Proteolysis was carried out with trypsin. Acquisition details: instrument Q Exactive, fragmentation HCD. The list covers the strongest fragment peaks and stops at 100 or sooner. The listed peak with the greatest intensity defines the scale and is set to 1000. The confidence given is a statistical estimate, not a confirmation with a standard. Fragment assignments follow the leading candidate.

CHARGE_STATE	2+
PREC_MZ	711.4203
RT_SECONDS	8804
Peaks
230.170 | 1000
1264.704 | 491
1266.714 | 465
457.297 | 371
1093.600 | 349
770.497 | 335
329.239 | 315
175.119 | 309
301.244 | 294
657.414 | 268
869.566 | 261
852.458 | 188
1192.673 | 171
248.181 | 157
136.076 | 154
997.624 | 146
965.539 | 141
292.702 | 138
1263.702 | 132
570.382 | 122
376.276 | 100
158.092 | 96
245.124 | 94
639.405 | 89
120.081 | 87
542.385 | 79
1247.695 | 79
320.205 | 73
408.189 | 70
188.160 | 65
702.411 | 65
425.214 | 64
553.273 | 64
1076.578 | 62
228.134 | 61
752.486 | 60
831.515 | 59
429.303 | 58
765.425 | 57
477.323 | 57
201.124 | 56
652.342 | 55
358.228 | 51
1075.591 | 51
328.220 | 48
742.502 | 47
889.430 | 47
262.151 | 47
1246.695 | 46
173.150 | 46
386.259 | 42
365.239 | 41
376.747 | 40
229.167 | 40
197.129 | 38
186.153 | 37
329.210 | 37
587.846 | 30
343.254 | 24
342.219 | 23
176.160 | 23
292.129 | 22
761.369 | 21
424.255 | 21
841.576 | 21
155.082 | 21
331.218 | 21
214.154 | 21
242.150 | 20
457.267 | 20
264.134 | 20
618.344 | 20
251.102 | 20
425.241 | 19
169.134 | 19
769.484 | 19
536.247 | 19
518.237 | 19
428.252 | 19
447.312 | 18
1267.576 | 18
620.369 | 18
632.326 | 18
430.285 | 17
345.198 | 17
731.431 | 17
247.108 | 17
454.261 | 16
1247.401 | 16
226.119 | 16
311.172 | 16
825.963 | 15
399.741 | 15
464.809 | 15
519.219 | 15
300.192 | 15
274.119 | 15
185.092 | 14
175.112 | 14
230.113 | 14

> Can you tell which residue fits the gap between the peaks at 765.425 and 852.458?
Gap: 87.033 | Match: serine (S) | Residue mass: 87.032

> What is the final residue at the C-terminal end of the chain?
That is arginine (R).

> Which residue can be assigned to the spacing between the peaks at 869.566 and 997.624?
Here the gap is 128.058, a match for glutamine (Q) with its residue mass of 128.059.

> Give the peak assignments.
230.170 tag ion | 457.297 b2 | 1093.600 y9 | 770.497 b5 | 329.239 b1 | 175.119 y1 | 301.244 a1 | 657.414 b4 | 869.566 b6 | 852.458 y7 | 136.076 imm Y | 997.624 b7 | 965.539 y8 | 570.382 b3 | 158.092 y1-NH3 | 245.124 y2-NH3 | 639.405 b4-H2O | 542.385 a3 | 408.189 y3-NH3 | 702.411 precursor-H2O++ | 425.214 y3 | 553.273 y4 | 1076.578 y9-NH3 | 228.134 int VQ | 752.486 b5-H2O | 429.303 a2 | 765.425 y6 | 201.124 int IS | 652.342 y5 | 1075.591 y9-H2O | 742.502 a5 | 262.151 y2 | 292.129 int QY | 841.576 a6 | 214.154 int QI-CO | 242.150 int QI | 264.134 int QY-CO | 251.102 int YS | 536.247 y4-NH3 | 428.252 int SLVQ | 300.192 int SLV

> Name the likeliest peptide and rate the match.
[+229.1629]-VQISLVQYSR - 99%

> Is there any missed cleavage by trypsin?
No missed cleavages.

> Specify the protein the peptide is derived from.
Collagen alpha-1(XII) chain (COL12A1, Q99715), residues 477 to 486.

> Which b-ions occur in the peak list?
b1, b2, b3, b4, b5, b6 and b7.

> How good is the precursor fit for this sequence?
A theoretical m/z of 711.4193 puts the error at +1.4 ppm.